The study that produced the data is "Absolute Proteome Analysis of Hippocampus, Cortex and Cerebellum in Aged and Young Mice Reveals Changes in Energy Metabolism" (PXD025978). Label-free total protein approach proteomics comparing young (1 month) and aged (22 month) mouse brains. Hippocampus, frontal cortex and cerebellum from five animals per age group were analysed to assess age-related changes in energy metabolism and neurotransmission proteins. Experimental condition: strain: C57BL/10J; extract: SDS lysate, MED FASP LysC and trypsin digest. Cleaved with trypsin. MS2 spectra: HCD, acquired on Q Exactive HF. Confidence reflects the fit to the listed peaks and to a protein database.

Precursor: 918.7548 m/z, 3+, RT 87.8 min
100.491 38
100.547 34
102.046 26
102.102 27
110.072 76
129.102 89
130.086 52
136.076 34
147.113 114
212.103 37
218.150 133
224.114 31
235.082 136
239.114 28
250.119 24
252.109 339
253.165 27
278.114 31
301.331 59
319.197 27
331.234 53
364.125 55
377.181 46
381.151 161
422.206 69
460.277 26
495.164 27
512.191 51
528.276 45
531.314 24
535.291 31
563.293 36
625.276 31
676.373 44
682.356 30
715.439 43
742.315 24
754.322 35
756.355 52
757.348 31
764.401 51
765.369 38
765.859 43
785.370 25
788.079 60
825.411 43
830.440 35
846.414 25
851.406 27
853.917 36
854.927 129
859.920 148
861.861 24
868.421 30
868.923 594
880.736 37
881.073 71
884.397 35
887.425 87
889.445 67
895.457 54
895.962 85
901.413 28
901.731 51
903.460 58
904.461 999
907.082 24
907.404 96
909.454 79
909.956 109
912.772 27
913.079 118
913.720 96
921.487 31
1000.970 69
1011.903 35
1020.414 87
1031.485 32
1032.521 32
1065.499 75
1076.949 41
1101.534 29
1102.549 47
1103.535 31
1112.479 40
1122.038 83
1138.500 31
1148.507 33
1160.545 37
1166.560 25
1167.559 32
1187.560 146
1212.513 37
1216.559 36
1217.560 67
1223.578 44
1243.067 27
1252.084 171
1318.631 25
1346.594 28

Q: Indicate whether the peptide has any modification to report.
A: No, none to report.

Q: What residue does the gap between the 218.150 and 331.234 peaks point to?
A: Subtraction gives 113.084, which matches the residue mass of leucine or isoleucine (L/I) (113.084).

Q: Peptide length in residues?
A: It has 24 residues.

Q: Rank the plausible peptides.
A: NHEMLEGNERYEGYCVDLAAEIAK
Est. probability: 0.99

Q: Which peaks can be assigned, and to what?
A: Imm-H 110.072, y1-H2O 129.102, y1-NH3 130.086, Imm-Y 136.076, y1 147.113, y2 218.150, a2 224.114, b2-NH3 235.082, b2 252.109, y3 331.234, b3-NH3 364.125, b3 381.151, y4 460.277, b4-NH3 495.164, b4 512.191, y5 531.314, b5 625.276, y7 715.439, b6 754.322, b14++ 861.861, y23+++ 880.736, y23+++ iso1 881.073, prec-NH3+++ 913.079, y18++ 1000.970, b17-NH3++ 1011.903, b17++ 1020.414, y19++ 1065.499, b18++ 1076.949, b19++ 1112.479, y20++ 1122.038, y21++ 1187.560, b21++ 1212.513, y22-H2O++ 1243.067, y22++ 1252.084